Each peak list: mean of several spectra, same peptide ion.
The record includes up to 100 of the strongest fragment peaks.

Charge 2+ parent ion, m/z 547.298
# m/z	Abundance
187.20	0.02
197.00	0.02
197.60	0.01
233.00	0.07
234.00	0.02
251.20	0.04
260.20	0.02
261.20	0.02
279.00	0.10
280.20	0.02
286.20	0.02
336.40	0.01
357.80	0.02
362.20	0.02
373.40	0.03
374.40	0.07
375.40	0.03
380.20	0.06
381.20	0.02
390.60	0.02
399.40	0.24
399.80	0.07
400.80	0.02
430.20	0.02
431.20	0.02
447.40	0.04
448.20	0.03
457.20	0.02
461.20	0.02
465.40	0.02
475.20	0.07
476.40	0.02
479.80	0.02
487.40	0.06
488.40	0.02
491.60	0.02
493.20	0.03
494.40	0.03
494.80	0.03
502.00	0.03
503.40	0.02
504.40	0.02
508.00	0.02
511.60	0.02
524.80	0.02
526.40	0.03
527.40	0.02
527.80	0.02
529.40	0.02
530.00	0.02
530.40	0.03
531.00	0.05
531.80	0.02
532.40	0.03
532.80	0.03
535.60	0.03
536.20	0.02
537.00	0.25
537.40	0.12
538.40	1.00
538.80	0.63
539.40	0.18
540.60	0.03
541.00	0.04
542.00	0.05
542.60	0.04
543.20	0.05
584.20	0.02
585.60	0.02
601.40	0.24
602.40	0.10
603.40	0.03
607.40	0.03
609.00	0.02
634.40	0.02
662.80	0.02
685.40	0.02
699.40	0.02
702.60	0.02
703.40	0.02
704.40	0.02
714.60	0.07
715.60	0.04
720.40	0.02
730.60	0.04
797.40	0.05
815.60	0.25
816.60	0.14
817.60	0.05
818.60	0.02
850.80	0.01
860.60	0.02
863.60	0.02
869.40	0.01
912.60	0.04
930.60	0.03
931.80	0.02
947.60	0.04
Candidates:
1. YDTININLK (prob. 99%)
Explained intensity: 48%
Residues whose order the peaks leave open: Y1-D2
Annotated peaks: {"y2": 260.20, "y3": 374.40, "y4": 487.40, "y5": 601.40, "y6": 714.60, "y7": 815.60, "b2": 279.00, "b3": 380.20, "b4": 493.20, "b5": 607.40, "b6": 720.40, "b8": 947.60, "y7-H2O²⁺": 399.40, "y8-H2O": 912.60, "b2-H2O": 261.20, "b3-H2O": 362.20, "b4-H2O": 475.20, "a2": 251.20, "p-H2O²⁺": 538.40, "b3 M+1": 381.20, "b4-H2O M+1": 476.40, "y4 M+1": 488.40, "y5 M+1": 602.40, "y6 M+1": 715.60, "y7 M+1": 816.60}

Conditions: Sampled organism(s): Danio rerio. How were the ions fragmented? By CID. Fragment m/z values are accurate only to about 0.5.